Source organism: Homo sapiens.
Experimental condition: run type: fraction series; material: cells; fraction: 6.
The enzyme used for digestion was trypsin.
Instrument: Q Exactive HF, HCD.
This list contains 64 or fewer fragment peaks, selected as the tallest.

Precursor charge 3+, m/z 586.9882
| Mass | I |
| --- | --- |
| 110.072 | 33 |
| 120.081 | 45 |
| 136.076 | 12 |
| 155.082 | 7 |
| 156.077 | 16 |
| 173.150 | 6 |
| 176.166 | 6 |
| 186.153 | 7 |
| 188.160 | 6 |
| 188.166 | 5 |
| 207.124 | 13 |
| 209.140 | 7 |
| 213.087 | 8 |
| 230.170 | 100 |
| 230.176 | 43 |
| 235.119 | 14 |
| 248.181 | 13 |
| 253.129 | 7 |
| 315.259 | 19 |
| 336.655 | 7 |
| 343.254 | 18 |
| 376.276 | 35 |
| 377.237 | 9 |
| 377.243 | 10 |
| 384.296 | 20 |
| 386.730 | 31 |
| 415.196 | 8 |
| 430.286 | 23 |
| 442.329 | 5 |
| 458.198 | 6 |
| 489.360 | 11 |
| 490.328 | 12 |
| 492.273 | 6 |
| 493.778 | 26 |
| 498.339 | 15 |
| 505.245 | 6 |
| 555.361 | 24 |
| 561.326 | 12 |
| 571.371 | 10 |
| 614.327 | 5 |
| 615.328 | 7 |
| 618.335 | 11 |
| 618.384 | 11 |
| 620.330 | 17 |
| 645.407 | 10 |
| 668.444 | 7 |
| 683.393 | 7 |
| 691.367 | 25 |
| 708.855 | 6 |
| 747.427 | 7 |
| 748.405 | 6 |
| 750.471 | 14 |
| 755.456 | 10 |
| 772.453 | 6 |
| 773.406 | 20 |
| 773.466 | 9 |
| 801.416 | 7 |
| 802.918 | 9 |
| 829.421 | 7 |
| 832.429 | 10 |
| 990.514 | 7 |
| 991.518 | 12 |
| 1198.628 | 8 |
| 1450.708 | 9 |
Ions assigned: 376.28 = y1, 489.36 = y2, 750.47 = y4, 493.78 = y6^2, 1198.63 = y8, 708.86 = y10^2, 343.25 = b1, 430.29 = b2, 561.33 = b3, 773.41 = b5, 315.26 = a1, 120.08 = imm(F), 230.17 = intact tag
Match: [TMT6plex]-ISMPDVDFNLK[TMT6plex] with a sodium ion in place of a proton (+21.982 Da); the site is not settled, high
Protein's organism: Homo sapiens